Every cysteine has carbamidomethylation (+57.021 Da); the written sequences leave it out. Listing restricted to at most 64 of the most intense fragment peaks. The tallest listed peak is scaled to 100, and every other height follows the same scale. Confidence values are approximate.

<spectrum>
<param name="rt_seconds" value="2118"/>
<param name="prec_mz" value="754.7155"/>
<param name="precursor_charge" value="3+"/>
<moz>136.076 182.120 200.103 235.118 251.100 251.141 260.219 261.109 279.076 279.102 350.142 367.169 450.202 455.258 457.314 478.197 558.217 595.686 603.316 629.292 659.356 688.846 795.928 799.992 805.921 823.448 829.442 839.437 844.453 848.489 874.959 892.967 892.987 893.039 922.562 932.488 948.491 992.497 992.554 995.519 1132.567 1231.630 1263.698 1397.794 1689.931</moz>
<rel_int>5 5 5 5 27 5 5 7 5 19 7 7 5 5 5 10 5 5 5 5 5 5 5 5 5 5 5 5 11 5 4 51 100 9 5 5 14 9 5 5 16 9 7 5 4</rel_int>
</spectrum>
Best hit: DYAQPPFLVVHGDSMITMLK 90%
Modified residues: none; Matched intensity: 42%; Bonds covered: 8 of 19; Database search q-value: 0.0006; Measured neutral mass: 2261.125 Da
Fragment assignments: 892.967 y16^2; 251.100 a2; 279.102 b2; 1132.567 y10; 948.491 y17-NH3^2; 844.453 y15^2; 478.197 b4; 1231.630 y11; 350.142 b3; 450.202 a4; 136.076 immonium Y; 558.217 b5-NH3; 795.928 y14^2; 823.448 y7

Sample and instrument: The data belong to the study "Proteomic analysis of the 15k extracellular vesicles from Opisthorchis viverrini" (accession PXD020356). Origin (species): Opisthorchis viverrini. enzyme=trypsin. Instrument of acquisition: TripleTOF 6600.